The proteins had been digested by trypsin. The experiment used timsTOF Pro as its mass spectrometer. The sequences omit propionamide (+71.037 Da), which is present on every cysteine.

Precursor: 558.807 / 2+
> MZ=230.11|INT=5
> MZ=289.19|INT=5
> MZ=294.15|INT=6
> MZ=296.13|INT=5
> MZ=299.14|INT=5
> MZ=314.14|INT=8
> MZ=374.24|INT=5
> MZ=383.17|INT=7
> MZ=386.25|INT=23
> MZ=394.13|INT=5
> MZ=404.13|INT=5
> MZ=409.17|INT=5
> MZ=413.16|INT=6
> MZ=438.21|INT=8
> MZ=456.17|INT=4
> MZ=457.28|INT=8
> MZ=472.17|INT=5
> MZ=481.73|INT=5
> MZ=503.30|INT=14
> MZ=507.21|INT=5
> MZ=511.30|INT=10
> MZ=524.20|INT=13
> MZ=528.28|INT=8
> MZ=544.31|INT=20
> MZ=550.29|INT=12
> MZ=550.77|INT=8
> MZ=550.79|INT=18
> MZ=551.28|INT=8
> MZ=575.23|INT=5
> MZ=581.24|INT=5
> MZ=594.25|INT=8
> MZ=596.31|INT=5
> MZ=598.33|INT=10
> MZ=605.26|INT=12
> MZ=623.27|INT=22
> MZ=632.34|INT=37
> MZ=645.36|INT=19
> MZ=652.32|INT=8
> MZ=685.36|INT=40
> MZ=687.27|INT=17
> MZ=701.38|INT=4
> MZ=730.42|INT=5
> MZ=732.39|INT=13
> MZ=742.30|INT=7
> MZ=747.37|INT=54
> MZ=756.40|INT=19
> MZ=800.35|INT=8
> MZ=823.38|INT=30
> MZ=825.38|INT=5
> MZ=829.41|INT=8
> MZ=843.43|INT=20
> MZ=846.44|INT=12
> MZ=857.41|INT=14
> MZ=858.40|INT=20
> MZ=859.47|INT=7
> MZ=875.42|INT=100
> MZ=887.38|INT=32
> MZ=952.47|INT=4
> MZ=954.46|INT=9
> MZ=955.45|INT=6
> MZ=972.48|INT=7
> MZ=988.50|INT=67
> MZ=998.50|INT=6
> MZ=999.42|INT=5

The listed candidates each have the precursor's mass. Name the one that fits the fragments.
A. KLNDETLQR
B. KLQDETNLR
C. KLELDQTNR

B

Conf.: 99%
Matched peaks: 438.21: y7^2 | 503.30: y4 | 550.29: parent-17^2 | 596.31: b5-18 | 632.34: y5 | 747.37: y6 | 829.41: b7 | 857.41: y7-18 | 858.40: y7-17 | 875.42: y7 | 988.50: y8